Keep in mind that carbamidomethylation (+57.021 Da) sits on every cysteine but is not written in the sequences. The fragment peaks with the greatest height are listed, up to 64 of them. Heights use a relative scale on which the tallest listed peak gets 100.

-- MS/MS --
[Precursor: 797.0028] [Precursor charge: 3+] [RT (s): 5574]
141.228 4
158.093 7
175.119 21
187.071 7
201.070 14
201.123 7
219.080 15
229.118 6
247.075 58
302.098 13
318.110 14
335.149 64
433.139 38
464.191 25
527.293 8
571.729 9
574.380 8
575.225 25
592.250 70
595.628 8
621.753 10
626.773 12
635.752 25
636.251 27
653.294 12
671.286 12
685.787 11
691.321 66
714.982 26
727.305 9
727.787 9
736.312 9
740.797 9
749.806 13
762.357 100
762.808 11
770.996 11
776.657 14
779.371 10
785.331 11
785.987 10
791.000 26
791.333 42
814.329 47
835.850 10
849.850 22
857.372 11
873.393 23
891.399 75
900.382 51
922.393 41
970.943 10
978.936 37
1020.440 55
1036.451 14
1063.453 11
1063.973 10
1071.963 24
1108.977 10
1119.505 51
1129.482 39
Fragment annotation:
| m/z | ion |
|---|---|
| 175.119 | y1 +R |
| 335.149 | y2 +C |
| 464.191 | y3 +E |
| 592.250 | y4 +Q |
| 691.321 | y5 +V |
| 762.357 | y6 +A |
| 891.399 | y7 +E |
| 1020.440 | y8 +E |
| 1119.505 | y9 +V |
| 922.393 | y15++ |
| 978.936 | y16++ +L |
| 1036.451 | y17++ +D |
| 1071.963 | y18++ +A |
| 714.982 | y18+++ |
| 1129.482 | y19++ +D |
| 247.075 | b2 +MD |
| 318.110 | b3 +A |
| 433.139 | b4 +D |
| 158.093 | y1-NH3 |
| 575.225 | y4-NH3 |
| 873.393 | y7-H2O |
| 1063.453 | y18-NH3++ |
| 857.372 | b8-NH3 |
| 219.080 | a2 |
| 791.000 | parent-H2O+++ |
| 791.333 | parent-NH3+++ |
| 187.071 | int(DA) |
| 201.123 | int(LS) |
| 229.118 | int(DL) |
| 302.098 | int(DAD) |
Leading candidate: MDADLSQLQTEVEEAVQECR + a calcium ion in place of two protons (+37.947 Da) (site open) [good, 90%]
Protein: Myosin-7 (Myh7, Q91Z83)
Location: 1730-1749
Species: Mus musculus

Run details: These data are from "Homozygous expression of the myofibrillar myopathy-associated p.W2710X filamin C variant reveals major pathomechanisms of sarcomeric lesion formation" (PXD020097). Sample: Mus musculus. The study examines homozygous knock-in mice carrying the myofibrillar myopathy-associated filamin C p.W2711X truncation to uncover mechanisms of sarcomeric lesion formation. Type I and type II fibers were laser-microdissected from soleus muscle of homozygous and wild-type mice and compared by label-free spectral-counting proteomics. The sample: material: soleus muscle fiber sarcoplasm, laser-microdissected; extract: tryptic digest. Peptides were produced with trypsin as the protease. Analysis was carried out on Q Exactive.